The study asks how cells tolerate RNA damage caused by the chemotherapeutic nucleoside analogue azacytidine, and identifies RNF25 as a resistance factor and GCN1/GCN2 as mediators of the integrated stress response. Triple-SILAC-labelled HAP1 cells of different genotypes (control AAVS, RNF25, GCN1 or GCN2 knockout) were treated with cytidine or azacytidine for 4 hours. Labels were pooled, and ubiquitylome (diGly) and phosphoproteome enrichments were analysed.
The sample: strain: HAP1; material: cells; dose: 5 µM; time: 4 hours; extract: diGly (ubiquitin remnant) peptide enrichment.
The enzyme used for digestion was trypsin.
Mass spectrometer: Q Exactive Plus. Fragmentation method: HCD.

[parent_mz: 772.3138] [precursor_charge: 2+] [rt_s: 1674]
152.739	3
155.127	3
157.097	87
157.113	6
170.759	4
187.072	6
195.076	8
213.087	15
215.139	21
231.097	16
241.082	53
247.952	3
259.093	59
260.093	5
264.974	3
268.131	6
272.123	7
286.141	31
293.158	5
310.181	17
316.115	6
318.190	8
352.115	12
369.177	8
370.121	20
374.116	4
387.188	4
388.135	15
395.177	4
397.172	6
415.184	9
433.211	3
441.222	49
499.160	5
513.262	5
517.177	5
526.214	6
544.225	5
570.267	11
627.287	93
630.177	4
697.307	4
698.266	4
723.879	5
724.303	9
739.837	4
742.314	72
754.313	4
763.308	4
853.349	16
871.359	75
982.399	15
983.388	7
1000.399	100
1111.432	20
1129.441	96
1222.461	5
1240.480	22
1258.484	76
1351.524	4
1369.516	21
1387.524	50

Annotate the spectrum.
y8+ = 1000.399, y9+ = 1129.441, y5+ = 627.287, b2+ = 157.097, y10+ = 1258.484, y7+ = 871.359, y6+ = 742.314, int(EE) = 259.093, int(EE-H2O) = 241.082, y11+ = 1387.524, y3+ = 441.222, b3+ = 286.141, y10-H2O+ = 1240.480, y11-H2O+ = 1369.516, y9-H2O+ = 1111.432, y2+ = 310.181, y7-H2O+ = 853.349, int(EE-CO) = 231.097, int(EEE) = 388.135, y8-H2O+ = 982.399, y4+ = 570.267, b4+ = 415.184, y6-H2O+ = 724.303, b3-H2O+ = 268.131, int(GE) = 187.072, b5-H2O+ = 526.214, b4-H2O+ = 397.172, int(EEEE) = 517.177, y2-NH3+ = 293.158, b5+ = 544.225, precursor-H2O++ = 763.308, a4+ = 387.188

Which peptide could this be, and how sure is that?
GVEEEEEDGEMR[Label:13C(6)]E
Estimated confidence: 0.99

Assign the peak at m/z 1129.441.
Ion: y9+. m/z: 1129.441. Corresponds to the last 9 residues (EEEDGEMRE), charge 1+.

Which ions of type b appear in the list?
b2, b3, b4 and b5.

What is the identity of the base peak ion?
m/z 1000.399 is labelled y8+, which refers to the last 8 residues (EEDGEMRE), charge 1+.